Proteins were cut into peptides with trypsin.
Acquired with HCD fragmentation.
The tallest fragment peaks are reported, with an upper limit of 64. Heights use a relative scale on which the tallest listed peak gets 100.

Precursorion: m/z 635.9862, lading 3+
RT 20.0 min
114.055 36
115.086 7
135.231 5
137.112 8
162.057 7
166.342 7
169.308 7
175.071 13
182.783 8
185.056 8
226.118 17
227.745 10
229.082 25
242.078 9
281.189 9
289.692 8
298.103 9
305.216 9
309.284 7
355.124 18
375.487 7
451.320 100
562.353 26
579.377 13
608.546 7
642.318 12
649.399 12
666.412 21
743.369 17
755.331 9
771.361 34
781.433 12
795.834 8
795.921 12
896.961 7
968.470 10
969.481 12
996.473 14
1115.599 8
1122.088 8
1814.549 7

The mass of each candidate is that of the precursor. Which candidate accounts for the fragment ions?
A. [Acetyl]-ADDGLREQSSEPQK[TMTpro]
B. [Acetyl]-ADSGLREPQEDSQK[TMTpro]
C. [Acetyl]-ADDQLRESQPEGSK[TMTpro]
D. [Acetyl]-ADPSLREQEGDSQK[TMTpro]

Chosen: B ([Acetyl]-ADSGLREPQEDSQK[TMTpro]). For the b and y ions, the match counts are 5 for A, 11 for B, 4 for C and 7 for D.

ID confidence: 0.99
Peak identities: 114.055 = b1; 226.118 = internal PQ; 229.082 = b2; 298.103 = b3-H2O; 305.216 = tag ion; 355.124 = b4-H2O; 451.320 = y1; 562.353 = y2-NH3; 579.377 = y2; 642.318 = b6; 666.412 = y3; 743.369 = a7; 771.361 = b7; 781.433 = y4; 795.921 = y11^2+; 896.961 = y13^2+; 996.473 = b9